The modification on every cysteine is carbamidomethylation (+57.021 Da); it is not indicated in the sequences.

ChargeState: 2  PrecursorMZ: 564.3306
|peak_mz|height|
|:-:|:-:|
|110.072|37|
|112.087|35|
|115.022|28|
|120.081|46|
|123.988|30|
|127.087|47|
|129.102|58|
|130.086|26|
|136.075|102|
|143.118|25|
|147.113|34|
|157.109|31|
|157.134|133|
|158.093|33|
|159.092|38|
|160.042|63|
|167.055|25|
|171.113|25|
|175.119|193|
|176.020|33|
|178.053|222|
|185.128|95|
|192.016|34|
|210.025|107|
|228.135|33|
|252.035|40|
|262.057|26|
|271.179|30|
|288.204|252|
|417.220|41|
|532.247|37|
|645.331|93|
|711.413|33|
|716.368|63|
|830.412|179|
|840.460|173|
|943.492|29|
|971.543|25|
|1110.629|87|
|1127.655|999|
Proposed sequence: RGEALIAELR, probability 75%; alternatively RIEVNVELR, probability 15%
Different peptides fit this precursor.
Precursor neutral mass: 1126.647 Da
Annotated peaks for the first candidate:
175.119,y1
288.204,y2
711.413,b7
840.460,b8
157.109,y1-H2O
158.093,y1-NH3
271.179,y2-NH3
1127.655,precursor
112.087,imm(R-NH3)

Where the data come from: The sample was digested using trypsin. For these measurements the instrument was Orbitrap Fusion. Multiply charged fragments may be listed at their singly charged m/z, since the data were charge-deconvoluted.